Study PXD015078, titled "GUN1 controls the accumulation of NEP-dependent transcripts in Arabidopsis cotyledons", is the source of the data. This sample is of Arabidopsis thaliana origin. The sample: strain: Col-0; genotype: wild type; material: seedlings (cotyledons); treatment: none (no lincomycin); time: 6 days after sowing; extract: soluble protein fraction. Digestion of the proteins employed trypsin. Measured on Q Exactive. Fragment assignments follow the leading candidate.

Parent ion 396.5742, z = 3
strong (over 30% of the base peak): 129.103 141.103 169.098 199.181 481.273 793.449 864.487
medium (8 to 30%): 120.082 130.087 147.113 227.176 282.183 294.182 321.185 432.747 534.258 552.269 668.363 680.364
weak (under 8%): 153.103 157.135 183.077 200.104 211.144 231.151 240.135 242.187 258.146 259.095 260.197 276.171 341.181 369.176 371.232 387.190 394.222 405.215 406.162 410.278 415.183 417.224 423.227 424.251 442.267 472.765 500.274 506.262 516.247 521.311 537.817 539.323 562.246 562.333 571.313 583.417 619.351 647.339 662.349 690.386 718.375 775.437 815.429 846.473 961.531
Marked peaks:
147.113,y1 +K
294.182,y2 +F
423.227,y3 +E
552.269,y4 +E
680.364,y5 +K
793.449,y6 +L
864.487,y7 +A
432.747,y7²⁺
961.531,y8 +P
481.273,y8²⁺
321.185,y8³⁺
537.817,y9²⁺ +I
227.176,b2 +II
521.311,b9²⁺
129.103,y1-H2O
130.087,y1-NH3
276.171,y2-H2O
405.215,y3-H2O
534.258,y4-H2O
662.349,y5-H2O
775.437,y6-H2O
846.473,y7-H2O
472.765,y8-NH3²⁺
199.181,a2
141.103,internal PA-CO
169.098,internal PA
211.144,internal IP
240.135,internal KE-H2O
242.187,internal LK
258.146,internal KE
259.095,internal EE
282.183,internal IPA
369.176,internal KEE-H2O
371.232,internal LKE
387.190,internal KEE
406.162,internal EEF
410.278,internal PALK
442.267,internal ALKE
500.274,internal LKEE
539.323,internal PALKE
668.363,internal PALKEE
120.082,F immonium
Likeliest peptide: IIPALKEEFK - confident
Formula: C57H94N12O15; Calculated mass: 1186.6962 Da; Precursor mass error: +3.9 ppm; Intensity explained: 92%; Cleavages seen: 9 of 9; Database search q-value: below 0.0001; From protein: Large ribosomal subunit protein uL5c (RPL5, O04603); Location: 67-76; Protein's organism: Arabidopsis thaliana; Neutral mass: 1186.701 Da